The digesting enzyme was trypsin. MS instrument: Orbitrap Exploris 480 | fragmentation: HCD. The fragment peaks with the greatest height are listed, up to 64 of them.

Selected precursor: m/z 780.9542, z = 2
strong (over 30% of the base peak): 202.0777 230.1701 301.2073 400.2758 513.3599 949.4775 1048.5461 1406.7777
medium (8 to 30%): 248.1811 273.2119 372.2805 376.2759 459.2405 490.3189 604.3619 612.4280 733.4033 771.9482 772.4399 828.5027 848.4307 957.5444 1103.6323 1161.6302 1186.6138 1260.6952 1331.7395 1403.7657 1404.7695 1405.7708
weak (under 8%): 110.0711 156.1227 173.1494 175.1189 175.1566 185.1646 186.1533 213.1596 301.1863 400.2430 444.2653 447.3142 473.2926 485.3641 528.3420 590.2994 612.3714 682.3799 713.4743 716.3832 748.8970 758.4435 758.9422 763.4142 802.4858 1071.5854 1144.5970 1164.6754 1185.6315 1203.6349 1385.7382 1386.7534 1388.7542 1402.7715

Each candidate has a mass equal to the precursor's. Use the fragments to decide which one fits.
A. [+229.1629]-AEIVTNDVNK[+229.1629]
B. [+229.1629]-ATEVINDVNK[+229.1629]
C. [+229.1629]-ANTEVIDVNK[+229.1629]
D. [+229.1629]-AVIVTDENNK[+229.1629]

Pick D, [+229.1629]-AVIVTDENNK[+229.1629]. How many b and y ions does each candidate match? 6 for A, 6 for B, 6 for C and 18 for D.

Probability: 0.99
Peak assignments: 185.1646 int. VI-CO | 213.1596 int. VI | 230.1701 intact tag | 273.2119 a1 | 301.2073 b1 | 372.2805 a2 | 376.2759 y1 | 400.2758 b2 | 473.2926 y2-NH3 | 485.3641 a3 | 490.3189 y2 | 513.3599 b3 | 604.3619 y3 | 612.4280 b4 | 713.4743 b5 | 716.3832 y4-NH3 | 733.4033 y4 | 771.9482 p-H2O²⁺ | 772.4399 p-NH3²⁺ | 828.5027 b6 | 848.4307 y5 | 949.4775 y6 | 957.5444 b7 | 1048.5461 y7 | 1071.5854 b8 | 1144.5970 y8-NH3 | 1161.6302 y8 | 1185.6315 b9 | 1260.6952 y9